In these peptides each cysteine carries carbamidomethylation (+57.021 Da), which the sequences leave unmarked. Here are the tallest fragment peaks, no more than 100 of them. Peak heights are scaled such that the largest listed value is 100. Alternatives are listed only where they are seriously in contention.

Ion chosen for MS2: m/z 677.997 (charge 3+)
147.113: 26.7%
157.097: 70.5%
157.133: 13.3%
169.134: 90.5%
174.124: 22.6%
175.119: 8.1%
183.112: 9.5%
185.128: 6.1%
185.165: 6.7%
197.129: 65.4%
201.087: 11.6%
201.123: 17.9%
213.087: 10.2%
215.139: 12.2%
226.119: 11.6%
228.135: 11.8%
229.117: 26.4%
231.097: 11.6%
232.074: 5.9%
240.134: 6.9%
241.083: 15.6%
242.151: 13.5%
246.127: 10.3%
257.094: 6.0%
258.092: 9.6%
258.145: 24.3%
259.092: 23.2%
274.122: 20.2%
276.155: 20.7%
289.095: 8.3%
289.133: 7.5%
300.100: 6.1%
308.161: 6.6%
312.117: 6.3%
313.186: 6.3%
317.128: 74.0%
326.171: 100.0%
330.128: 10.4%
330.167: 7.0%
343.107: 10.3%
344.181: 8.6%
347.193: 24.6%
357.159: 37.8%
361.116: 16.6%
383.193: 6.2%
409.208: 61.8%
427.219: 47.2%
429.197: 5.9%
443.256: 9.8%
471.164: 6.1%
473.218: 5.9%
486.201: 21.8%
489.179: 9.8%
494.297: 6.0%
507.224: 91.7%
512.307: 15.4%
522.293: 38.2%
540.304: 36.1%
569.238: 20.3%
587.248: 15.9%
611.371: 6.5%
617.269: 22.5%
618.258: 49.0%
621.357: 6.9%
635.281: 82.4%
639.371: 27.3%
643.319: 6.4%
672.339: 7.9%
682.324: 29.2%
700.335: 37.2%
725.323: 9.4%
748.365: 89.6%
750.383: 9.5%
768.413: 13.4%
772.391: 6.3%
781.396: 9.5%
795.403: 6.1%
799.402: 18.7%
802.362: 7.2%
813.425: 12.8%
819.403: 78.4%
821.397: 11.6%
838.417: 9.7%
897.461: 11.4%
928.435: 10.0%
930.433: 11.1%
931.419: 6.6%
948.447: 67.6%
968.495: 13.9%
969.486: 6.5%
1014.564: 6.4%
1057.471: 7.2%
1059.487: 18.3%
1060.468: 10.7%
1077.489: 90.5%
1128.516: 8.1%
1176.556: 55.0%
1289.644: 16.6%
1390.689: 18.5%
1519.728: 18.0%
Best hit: (+43.01)-ICPVETLVEEAIQCAEK (prob. 0.99)
Modified residues: carbamylation on the N-terminus
Monoisotopic mass: 2030.9653 Da
Cleavages seen: 15 of 16
Organism: Homo sapiens
Precursor neutral mass: 2030.969 Da
Identified fragments: 147.113 = y1, 276.155 = y2, 347.193 = y3, 507.224 = y4, 635.281 = y5, 748.365 = y6, 819.403 = y7, 948.447 = y8, 1077.489 = y9, 1176.556 = y10, 1289.644 = y11, 1390.689 = y12, 1519.728 = y13, 157.097 = b1, 317.128 = b2, 258.145 = y2-H2O, 330.167 = y3-NH3, 617.269 = y5-H2O, 618.258 = y5-NH3, 930.433 = y8-H2O, 931.419 = y8-NH3, 1059.487 = y9-H2O, 1060.468 = y9-NH3, 725.323 = b6-H2O, 838.417 = b7-H2O, 289.133 = a2, 157.133 = int(AI-CO), 169.134 = int(PV-CO), 185.128 = int(AI), 197.129 = int(PV), 201.087 = int(EA), 201.123 = int(VE-CO), 213.087 = int(ET-H2O), 215.139 = int(TL), 229.117 = int(VE), 231.097 = int(ET), 232.074 = int(CA), 241.083 = int(EE-H2O), 242.151 = int(IQ), 258.092 = int(CP), 259.092 = int(EE), 289.095 = int(QC), 308.161 = int(PVE-H2O), 312.117 = int(EEA-H2O), 313.186 = int(AIQ), 326.171 = int(PVE), 330.128 = int(EEA), 343.107 = int(CAE-H2O), 344.181 = int(ETL), 357.159 = int(CPV), 361.116 = int(CAE), 427.219 = int(PVET), 429.197 = int(VEEA), 473.218 = int(AIQC), 486.201 = int(CPVE), 489.179 = int(QCAE), 540.304 = int(PVETL), 639.371 = int(PVETLV)

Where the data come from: Organism: Homo sapiens. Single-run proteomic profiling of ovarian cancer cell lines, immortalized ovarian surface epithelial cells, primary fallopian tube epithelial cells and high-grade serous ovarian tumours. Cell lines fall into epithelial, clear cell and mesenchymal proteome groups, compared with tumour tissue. Recorded for this sample: material: cell line; strain: JHOS4. Enzyme: trypsin. Which fragmentation method? HCD.